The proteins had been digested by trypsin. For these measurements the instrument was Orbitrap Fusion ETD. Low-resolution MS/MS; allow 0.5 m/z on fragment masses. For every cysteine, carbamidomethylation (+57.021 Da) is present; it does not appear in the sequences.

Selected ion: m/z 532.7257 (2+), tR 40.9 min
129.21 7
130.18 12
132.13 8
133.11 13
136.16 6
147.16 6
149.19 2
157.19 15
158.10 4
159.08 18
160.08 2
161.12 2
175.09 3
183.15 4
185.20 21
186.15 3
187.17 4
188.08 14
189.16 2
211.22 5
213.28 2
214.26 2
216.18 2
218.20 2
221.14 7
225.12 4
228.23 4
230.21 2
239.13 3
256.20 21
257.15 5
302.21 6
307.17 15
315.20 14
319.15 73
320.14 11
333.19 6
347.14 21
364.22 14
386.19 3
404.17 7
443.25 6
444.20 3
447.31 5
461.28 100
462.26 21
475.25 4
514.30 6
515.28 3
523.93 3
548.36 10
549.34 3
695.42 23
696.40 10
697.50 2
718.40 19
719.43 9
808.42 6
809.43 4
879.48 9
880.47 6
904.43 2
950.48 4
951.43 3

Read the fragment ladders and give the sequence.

A precursor at m/z 532.7257 with charge 2+ means a neutral mass of 1063.437 Da.

y ladder from the C-terminus, baseline water + proton = 19.018:
y1 147.16: +128.14 = K/Q
y2 307.17: +160.01 = C(+57.02)
y3 364.22: +57.05 = G
y4 461.28: +97.06 = P
y6 718.40: +257.12 = a gap consistent with A + W, or C(+57.02) + P, or E + K/Q, or R + T
y7 904.43: +186.03 = W
Subtracting the last y ion from MH+: 160.01 = C(+57.02)

Partial sequence: CW[gap 257.12]PGC(K/Q).

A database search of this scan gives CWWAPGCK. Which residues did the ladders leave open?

WA weighs 257.116, for the gap of 257.12.
Whole peptide: calculated 1063.437 Da, measured 1063.437.

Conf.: 99%
Labelled peaks: 147.16 is y1 | 307.17 is y2 | 364.22 is y3 | 461.28 is y4 | 718.40 is y6 | 904.43 is y7 | 347.14 is b2 | 129.21 is y1-18 | 130.18 is y1-17 | 443.25 is y4-18 | 514.30 is y5-18 | 133.11 is a1 | 319.15 is a2 | 159.08 is W immonium | 462.26 is y4 13C | 719.43 is y6 13C